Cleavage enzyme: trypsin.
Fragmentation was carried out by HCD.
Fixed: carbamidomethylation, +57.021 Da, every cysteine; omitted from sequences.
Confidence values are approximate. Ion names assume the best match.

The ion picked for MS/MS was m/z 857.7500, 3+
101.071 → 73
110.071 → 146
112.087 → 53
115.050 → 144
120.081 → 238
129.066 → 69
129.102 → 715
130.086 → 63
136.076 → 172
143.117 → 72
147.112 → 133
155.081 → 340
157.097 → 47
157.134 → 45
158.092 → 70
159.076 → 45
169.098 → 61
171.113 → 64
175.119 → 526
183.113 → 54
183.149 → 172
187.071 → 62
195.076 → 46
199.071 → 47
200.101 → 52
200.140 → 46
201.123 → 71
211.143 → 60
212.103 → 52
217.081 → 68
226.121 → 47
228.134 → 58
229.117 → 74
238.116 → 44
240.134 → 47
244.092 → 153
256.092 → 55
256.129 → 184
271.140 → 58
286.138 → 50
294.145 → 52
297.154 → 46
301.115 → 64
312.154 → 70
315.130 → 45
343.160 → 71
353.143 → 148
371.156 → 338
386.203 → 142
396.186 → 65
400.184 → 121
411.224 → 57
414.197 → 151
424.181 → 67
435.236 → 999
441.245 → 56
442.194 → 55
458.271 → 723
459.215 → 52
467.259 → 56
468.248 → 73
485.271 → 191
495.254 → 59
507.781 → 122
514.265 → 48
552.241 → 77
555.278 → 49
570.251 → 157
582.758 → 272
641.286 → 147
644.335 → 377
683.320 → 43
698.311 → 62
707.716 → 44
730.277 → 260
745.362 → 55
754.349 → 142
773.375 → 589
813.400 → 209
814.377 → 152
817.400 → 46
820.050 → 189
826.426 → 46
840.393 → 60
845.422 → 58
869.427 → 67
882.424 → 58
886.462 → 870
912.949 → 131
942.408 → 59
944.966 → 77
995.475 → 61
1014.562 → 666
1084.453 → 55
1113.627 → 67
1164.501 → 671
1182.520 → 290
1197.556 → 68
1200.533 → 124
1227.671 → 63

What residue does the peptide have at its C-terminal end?
Residue: arginine (R).

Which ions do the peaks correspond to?
Imm-Q: 101.07
Imm-R-NH3: 112.09
y1-NH3: 158.09
y1: 175.12
a2: 183.15
b2: 211.14
internal PGT: 256.13
internal AQA: 271.14
internal DAQ: 315.13
internal PGTD: 371.16
internal AQAE: 400.18
y4-NH3: 441.25
internal PGTDA: 442.19
y4: 458.27
y9^2: 507.78
b6: 555.28
internal PGTDAQ: 570.25
y6: 644.34
y13^2: 745.36
y7: 773.38
y23^3: 820.05
y15^2: 845.42
y8-NH3: 869.43
b9: 882.42
y8: 886.46
y17^2: 944.97
y9: 1014.56
y10: 1113.63
b12: 1197.56
y11: 1227.67

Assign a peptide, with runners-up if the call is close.
IPGTDAQAQAEDM[Oxidation]NVKLEGEPSVR
Match confidence: confident, 99%